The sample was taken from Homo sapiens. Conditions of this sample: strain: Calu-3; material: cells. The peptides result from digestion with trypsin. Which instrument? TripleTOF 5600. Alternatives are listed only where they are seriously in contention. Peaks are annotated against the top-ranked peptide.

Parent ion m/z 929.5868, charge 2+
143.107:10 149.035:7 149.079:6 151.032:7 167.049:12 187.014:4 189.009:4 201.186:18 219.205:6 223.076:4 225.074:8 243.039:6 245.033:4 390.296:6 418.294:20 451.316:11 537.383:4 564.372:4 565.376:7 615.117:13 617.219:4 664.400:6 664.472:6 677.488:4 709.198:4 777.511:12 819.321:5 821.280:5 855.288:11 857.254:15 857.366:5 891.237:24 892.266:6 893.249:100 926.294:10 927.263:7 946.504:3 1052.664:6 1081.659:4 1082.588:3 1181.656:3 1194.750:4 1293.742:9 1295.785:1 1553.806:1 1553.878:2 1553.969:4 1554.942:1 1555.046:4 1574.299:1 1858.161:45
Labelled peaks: 451.32 (y1); 677.49 (y3); 1081.66 (y7); 1194.75 (y8); 418.29 (b1); 565.38 (b2); 777.51 (b4); 1052.66 (b7); 390.30 (a1); 1858.16 (precursor)
ID: [iTRAQ8plex]-LFVLFGAEILK[iTRAQ8plex] (prob. 99%)
PTMs: an iTRAQ 8-plex tag on the N-terminus and an iTRAQ 8-plex tag on K11 | Monoisotopic mass: 1857.1589 Da | Intensity explained: 25% | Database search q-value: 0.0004 | Source protein: Transaldolase (TALDO1, P37837) | Residues: 87-97 | Order taken from the database: F5-A7